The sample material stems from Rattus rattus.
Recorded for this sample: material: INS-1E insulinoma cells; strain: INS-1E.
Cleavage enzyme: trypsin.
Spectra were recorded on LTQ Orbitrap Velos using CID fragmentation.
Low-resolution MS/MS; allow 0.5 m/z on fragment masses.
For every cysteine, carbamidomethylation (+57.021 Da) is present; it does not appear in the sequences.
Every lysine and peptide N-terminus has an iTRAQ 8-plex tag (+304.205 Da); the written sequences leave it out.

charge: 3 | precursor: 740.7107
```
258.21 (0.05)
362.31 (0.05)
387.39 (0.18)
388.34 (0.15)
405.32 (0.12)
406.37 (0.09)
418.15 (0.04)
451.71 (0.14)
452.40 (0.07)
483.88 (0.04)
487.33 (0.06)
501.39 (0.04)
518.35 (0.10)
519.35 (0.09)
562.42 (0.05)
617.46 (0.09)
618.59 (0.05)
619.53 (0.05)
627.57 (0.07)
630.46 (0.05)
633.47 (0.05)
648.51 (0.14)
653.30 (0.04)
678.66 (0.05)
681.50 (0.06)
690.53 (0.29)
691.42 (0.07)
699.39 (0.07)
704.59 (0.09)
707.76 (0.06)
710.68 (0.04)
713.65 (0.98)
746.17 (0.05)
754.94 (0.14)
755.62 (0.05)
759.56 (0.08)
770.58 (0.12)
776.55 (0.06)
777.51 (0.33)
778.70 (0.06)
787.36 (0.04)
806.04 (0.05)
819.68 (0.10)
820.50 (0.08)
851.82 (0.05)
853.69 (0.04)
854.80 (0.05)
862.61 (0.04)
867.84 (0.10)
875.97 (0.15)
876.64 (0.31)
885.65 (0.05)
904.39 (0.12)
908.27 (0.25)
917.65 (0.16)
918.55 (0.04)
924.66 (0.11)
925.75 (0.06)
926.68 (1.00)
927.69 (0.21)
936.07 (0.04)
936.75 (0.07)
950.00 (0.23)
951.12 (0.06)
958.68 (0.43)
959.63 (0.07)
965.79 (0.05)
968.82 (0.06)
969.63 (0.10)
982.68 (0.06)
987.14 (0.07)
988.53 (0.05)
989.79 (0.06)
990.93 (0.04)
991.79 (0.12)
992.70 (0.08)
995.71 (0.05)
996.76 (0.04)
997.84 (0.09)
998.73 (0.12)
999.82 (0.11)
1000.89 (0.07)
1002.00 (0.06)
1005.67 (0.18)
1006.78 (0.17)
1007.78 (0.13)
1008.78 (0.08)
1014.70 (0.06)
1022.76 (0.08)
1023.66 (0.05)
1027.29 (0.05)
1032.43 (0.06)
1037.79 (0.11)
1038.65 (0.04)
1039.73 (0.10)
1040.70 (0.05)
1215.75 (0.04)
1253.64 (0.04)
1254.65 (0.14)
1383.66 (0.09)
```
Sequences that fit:
* TLEEFSNEERVLFM[Oxidation]R: 0.99
Calculated monoisotopic mass: 2219.1199 Da
Mass error: -4.3 ppm
Share of listed intensity explained: 28%
Fragment ions: 483.88 y7++, 501.39 b2-H2O, 630.46 b3-H2O, 648.51 b3, 681.50 y5, 713.65 y11-H2O++, 759.56 b4-H2O, 770.58 b10++, 777.51 b4, 778.70 b4 M+1, 876.64 b12++, 908.27 y14++, 924.66 b5, 925.75 b5 M+1, 950.00 b13++, 1254.65 b8, 1383.66 b9